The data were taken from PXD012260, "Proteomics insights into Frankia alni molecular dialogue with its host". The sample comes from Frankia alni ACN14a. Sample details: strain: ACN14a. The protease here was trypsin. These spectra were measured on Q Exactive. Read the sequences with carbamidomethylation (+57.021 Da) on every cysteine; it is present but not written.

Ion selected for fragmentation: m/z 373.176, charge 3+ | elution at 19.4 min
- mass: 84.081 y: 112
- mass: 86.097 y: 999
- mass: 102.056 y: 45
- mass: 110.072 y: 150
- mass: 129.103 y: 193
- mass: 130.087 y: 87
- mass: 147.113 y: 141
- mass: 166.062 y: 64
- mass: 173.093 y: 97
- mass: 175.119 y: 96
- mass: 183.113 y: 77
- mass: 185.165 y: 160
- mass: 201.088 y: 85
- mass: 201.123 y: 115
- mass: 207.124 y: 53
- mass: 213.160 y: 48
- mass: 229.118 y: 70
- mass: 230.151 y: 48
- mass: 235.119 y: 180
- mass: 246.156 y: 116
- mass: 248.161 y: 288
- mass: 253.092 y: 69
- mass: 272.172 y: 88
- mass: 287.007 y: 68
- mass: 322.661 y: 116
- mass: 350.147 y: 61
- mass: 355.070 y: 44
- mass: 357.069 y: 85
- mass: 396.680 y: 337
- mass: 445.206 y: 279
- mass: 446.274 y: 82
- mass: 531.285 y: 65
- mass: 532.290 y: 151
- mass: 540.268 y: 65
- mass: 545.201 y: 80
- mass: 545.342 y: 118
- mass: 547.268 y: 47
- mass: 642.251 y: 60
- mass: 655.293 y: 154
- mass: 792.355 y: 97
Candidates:
1) IDPHDYETK, 99%
Modifications: none
Molecular formula: C49H72N12O18
Calculated mass: 1116.5088 Da
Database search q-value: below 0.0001
Organism: Frankia alni
Order taken from the database: I1-D2, Y6-E7
Fragment annotation:
84.081,imm. K-17
86.097,imm. L/I
102.056,imm. E
110.072,imm. H
129.103,y1-18
130.087,y1-17
147.113,y1
201.123,a2
207.124,int. PH-28
229.118,b2
230.151,y2-18
235.119,int. PH
248.161,y2
253.092,int. HD
350.147,int. DPH
396.680,y6^2
445.206,y7^2
540.268,y4
545.201,int. HDYE
642.251,int. PHDYE
655.293,y5
792.355,y6